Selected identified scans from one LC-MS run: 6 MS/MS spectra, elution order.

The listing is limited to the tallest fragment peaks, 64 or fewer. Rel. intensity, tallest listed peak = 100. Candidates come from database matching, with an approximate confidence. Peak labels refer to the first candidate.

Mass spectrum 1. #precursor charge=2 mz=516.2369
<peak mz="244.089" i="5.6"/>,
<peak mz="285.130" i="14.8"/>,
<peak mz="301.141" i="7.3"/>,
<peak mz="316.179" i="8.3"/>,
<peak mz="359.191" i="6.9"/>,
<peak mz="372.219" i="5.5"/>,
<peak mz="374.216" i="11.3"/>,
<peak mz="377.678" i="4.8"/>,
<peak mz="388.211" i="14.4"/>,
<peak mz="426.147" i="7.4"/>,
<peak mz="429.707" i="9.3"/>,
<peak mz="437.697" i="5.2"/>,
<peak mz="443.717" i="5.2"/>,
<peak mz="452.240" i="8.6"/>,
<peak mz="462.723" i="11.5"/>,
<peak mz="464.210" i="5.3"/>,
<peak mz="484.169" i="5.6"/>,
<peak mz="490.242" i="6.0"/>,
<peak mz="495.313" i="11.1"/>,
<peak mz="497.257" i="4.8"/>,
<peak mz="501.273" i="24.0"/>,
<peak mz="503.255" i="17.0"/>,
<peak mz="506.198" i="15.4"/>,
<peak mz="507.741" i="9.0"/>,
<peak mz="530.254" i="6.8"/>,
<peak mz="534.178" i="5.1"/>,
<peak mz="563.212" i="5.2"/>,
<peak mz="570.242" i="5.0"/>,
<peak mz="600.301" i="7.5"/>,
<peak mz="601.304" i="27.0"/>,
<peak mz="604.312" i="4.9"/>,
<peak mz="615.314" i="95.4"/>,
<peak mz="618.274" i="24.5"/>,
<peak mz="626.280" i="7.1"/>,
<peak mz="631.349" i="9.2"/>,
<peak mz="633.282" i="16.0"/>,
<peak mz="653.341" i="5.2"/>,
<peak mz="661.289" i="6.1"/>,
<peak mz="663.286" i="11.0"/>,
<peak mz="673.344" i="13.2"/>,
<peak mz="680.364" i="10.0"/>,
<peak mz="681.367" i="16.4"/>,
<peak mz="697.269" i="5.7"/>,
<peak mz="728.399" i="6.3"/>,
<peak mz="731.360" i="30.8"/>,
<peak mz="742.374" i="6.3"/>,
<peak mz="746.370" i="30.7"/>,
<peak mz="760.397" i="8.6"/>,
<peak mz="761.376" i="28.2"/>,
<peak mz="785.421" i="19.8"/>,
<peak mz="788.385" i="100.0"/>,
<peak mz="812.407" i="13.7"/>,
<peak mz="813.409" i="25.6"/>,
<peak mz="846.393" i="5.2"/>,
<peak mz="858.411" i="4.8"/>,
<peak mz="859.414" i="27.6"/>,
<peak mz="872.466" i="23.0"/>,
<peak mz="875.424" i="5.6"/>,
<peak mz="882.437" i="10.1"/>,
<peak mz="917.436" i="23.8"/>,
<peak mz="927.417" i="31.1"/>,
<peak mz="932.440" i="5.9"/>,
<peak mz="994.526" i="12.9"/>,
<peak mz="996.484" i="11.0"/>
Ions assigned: 374.216 -> y3 +QAR; 503.255 -> y4 +E; 618.274 -> y5 +D; 731.360 -> y6 +L; 788.385 -> y7 +G; 917.436 -> y8 +E; 244.089 -> b2 +NE
Leading candidate: NEGLDEQAR
Confidence: 99%
Intensity explained: 23%
Bond coverage: 6 of 8
From protein: arginine--tRNA ligase (PDIGIT_LOCUS2517, A0A9W4XI94)
Species: Periconia digitata
Order not shown by the fragments: Q7-R9

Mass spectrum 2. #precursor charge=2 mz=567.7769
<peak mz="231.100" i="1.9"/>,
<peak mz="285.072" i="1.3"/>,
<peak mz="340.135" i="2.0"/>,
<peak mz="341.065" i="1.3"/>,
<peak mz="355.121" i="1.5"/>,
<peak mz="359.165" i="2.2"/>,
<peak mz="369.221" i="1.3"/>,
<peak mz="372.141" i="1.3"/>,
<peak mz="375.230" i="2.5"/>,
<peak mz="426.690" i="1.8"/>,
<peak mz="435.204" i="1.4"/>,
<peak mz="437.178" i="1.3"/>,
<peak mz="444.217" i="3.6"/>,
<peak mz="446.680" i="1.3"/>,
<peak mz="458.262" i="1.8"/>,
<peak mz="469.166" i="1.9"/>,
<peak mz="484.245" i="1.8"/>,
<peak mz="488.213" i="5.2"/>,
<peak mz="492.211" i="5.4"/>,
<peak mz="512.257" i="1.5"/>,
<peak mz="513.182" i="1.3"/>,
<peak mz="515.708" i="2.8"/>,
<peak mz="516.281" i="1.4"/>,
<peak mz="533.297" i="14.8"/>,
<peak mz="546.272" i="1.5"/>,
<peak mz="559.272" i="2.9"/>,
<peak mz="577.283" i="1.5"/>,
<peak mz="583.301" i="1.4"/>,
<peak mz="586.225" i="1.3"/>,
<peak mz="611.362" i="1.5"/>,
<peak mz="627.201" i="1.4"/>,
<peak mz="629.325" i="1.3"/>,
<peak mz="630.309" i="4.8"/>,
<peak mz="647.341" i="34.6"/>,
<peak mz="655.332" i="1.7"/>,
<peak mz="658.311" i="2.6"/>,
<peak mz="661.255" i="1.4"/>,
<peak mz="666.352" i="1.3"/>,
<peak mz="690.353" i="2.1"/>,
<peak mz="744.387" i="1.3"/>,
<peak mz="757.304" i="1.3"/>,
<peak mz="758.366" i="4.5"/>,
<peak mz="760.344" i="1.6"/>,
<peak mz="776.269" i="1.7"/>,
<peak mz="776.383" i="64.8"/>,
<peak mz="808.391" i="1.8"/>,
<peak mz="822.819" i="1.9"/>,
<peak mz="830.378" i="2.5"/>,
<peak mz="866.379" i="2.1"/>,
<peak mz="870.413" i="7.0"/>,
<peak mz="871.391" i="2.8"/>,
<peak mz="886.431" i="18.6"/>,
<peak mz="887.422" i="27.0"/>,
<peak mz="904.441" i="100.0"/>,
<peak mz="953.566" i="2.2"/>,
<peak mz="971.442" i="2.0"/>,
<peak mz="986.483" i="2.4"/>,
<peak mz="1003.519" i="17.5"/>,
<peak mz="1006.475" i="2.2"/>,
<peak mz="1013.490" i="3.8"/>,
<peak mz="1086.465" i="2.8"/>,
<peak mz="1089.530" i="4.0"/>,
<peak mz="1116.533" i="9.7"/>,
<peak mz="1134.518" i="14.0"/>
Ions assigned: 375.230 -> y3 +LSR; 533.297 -> y5 +GT; 647.341 -> y6 +N; 776.383 -> y7 +E; 904.441 -> y8 +Q; 1003.519 -> y9 +V; 359.165 -> b3 +MVQ; 488.213 -> b4 +E; 458.262 -> y4-H2O; 516.281 -> y5-NH3; 629.325 -> y6-H2O; 630.309 -> y6-NH3; 758.366 -> y7-H2O; 886.431 -> y8-H2O; 887.422 -> y8-NH3; 444.217 -> y8-NH3^2+; 986.483 -> y9-NH3; 559.272 -> p-NH3^2+
Leading candidate: MVQENGTLSR
Confidence: 99%
Intensity explained: 73%
Bond coverage: 6 of 9
From protein: COP9 signalosome complex subunit 5 (PDIGIT_LOCUS5421, A0A9W4UDN2)
Species: Periconia digitata
Order not shown by the fragments: G6-T7, L8-R10

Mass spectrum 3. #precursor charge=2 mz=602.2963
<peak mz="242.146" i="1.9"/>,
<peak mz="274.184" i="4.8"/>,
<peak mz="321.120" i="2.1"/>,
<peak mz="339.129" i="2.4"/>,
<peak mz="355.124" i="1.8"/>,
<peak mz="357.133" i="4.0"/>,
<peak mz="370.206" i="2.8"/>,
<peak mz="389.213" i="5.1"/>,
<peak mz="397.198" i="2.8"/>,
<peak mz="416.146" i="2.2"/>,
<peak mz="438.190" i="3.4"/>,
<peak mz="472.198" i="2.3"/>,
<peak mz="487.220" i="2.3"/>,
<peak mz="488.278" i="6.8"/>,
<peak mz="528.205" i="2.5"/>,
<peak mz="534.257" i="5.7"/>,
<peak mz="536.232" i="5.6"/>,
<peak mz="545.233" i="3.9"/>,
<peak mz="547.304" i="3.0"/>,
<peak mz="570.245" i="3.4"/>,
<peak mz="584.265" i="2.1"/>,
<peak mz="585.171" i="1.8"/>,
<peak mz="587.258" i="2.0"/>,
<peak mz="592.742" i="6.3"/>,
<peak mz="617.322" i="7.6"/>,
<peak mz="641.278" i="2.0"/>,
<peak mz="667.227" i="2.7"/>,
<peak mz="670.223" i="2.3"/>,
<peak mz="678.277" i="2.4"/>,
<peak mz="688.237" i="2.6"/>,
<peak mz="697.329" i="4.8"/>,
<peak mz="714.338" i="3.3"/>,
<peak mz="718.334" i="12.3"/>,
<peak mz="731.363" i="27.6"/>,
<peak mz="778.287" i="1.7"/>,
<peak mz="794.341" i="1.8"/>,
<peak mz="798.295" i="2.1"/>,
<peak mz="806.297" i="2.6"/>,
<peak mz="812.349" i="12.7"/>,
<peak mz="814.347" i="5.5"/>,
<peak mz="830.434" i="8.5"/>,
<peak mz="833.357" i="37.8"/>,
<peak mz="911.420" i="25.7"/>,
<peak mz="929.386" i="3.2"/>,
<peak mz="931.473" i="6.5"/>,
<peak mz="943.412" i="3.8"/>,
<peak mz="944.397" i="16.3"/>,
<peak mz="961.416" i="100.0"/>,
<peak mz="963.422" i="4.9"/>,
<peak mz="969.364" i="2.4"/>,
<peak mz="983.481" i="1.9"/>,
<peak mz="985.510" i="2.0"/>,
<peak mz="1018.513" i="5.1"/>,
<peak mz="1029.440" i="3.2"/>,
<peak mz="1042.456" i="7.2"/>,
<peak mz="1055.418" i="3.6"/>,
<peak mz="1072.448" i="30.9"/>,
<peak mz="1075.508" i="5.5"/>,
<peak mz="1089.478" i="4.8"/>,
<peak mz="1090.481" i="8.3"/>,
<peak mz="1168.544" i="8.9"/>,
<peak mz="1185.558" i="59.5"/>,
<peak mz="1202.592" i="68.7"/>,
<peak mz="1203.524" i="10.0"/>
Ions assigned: 617.322 -> y5; 731.363 -> y6 +N; 830.434 -> y7 +V; 931.473 -> y8 +T; 1018.513 -> y9 +S; 714.338 -> y6-NH3; 357.133 -> b4-NH3; 570.245 -> b6-NH3; 641.278 -> b7-NH3
Leading candidate: QGSTVNAEELR
Confidence: 90%
Intensity explained: 11%
Bond coverage: 5 of 10
From protein: CAP-Gly domain-containing protein (PDIGIT_LOCUS2233, A0A9W4U6B8)
Species: Periconia digitata
Order not shown by the fragments: Q1-G2, A7-R11
Likely interfering peptide: LQQDDDVDVR, charge 2, m/z 601.78; its peaks: 274.184 -> y2; 370.206 -> b3; 389.213 -> y3; 488.278 -> y4; 718.334 -> y6; 833.357 -> y7; 929.386 -> b8; 961.416 -> y8; 1089.478 -> y9

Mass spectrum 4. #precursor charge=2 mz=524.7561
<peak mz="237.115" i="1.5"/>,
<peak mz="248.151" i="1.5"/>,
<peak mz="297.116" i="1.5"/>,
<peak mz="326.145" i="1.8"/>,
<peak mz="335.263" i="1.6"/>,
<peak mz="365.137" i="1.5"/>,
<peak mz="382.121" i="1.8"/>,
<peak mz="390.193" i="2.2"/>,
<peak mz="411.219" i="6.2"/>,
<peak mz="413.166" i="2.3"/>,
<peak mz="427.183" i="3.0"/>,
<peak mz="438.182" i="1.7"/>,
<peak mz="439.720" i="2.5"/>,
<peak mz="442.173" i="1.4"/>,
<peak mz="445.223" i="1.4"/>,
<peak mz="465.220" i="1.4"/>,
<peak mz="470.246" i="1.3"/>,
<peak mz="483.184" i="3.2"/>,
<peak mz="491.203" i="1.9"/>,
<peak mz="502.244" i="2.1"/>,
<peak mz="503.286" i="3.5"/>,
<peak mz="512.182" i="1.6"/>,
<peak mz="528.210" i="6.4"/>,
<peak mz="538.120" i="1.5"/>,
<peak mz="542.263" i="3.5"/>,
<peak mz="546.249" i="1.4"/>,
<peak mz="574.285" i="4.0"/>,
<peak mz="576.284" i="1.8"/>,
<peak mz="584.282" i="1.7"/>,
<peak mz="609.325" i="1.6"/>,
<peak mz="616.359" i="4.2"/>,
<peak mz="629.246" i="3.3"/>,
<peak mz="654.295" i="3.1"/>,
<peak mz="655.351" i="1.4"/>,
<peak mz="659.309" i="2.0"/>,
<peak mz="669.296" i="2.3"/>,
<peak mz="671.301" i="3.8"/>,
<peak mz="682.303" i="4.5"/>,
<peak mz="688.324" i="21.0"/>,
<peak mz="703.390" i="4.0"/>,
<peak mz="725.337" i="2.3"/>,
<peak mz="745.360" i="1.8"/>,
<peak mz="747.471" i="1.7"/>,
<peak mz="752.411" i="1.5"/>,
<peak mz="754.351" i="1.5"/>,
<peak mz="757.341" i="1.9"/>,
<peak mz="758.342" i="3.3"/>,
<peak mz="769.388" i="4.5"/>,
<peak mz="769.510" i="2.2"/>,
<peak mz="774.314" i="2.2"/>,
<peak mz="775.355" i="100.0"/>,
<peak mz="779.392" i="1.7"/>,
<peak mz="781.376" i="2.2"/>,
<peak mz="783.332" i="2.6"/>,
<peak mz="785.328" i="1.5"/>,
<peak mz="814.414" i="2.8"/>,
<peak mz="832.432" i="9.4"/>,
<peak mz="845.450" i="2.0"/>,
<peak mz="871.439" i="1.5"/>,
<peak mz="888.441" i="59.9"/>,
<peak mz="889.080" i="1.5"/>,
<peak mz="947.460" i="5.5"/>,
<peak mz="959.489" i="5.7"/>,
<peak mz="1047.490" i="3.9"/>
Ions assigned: 390.193 -> y3 +NEK; 616.359 -> y5 +LI; 703.390 -> y6 +S; 832.432 -> y7 +E; 947.460 -> y8 +D; 659.309 -> b6; 814.414 -> y7-H2O; 465.220 -> y8-H2O^2+
Leading candidate: TDESLINEK
Confidence: 90%
Intensity explained: 9%
Bond coverage: 5 of 8
From protein: Diphosphomevalonate decarboxylase (PDIGIT_LOCUS11782, A0A9W4UPK1)
Species: Periconia digitata
Order not shown by the fragments: N7-K9

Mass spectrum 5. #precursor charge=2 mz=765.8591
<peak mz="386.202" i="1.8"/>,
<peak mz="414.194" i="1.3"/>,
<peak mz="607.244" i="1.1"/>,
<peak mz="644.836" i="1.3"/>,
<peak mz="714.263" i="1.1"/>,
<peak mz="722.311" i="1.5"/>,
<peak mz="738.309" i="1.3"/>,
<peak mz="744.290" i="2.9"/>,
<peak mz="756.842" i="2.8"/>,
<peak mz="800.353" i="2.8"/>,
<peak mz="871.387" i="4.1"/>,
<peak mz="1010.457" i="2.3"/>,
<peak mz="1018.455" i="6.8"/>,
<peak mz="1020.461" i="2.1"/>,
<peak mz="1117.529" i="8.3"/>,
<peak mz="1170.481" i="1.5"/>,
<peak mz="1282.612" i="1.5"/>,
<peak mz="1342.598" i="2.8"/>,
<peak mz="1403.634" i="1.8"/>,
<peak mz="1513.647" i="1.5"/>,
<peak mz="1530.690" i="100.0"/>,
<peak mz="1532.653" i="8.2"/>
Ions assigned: 800.353 -> y7; 871.387 -> y8 +A; 1018.455 -> y9 +F; 1117.529 -> y10 +V; 414.194 -> b5; 386.202 -> a5
Leading candidate: GADGIVFAEDHANSK
Confidence: 90%
Intensity explained: 16%
Bond coverage: 4 of 14
From protein: N-acetyltransferase domain-containing protein (PDIGIT_LOCUS5590, A0A9W4UAX9)
Species: Periconia digitata
Order not shown by the fragments: G1-I5, E9-K15

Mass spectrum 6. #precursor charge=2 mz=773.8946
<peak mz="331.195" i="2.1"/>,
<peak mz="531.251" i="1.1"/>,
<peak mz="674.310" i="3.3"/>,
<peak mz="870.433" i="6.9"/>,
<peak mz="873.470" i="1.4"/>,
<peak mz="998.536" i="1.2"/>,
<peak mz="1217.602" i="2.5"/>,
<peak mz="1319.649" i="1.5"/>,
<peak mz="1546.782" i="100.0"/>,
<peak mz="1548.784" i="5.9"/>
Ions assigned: 331.195 -> y3 +PSK; 674.310 -> y6 +PMD; 870.433 -> y8 +PV; 998.536 -> y9 +K; 1319.649 -> y12 +ASY; 873.470 -> b8; 531.251 -> b5-H2O; 1546.782 -> p
Leading candidate: NLASYKPVPMDPSK
Confidence: 90%
Intensity explained: 93%
Bond coverage: 5 of 13
From protein: Polyketide synthase (PDIGIT_LOCUS13722, A0A9W4USX0)
Species: Periconia digitata
Order not shown by the fragments: N1-L2, A3-Y5, P7-V8, P9-D11, P12-K14

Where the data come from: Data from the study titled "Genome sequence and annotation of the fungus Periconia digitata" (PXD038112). Species sampled: Periconia digitata. Sample details: strain: Y3 (CNCM I-4278); material: mycelium. The protease used was trypsin. These spectra were measured on timsTOF Pro.